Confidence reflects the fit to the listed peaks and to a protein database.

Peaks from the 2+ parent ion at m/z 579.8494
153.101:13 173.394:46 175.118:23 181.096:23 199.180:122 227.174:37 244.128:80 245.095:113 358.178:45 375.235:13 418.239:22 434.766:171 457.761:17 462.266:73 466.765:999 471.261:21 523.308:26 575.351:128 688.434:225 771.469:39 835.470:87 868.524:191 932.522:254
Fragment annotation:
  175.118 y1
  375.235 y3
  462.266 y4
  575.351 y5
  688.434 y6
  835.470 y7
  418.239 y7²⁺
  932.522 y8
  466.765 y8²⁺
  523.308 y9²⁺
  227.174 b2
  471.261 b4
  771.469 y7-CH4SO
  868.524 y8-CH4SO
  434.766 y8-CH4SO²⁺
  457.761 y8-H2O²⁺
  199.180 a2
  245.095 int. PM(+15.99)
  358.178 int. LPM(+15.99)
Likeliest peptide: LLPM(+15.99)ILSSIR
Probability correct: 99%
Alternatives: none
Modifications: oxidation on M4
Theoretical neutral mass: 1157.6842 Da
Explained intensity: 94%
Bond coverage: 8 of 9
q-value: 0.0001
Protein: Aminopeptidase (pepN, A0A0D8FXE1)
Protein positions: 733-742
Species: Ferrimicrobium acidiphilum
Residues whose order the peaks leave open: S8-I9

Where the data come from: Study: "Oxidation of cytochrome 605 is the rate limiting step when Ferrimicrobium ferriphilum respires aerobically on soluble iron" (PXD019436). The origin of the sample is Ferrimicrobium acidiphilum DSM 19497. The digestion used trypsin. Instrument: Orbitrap Fusion; fragmentation: HCD.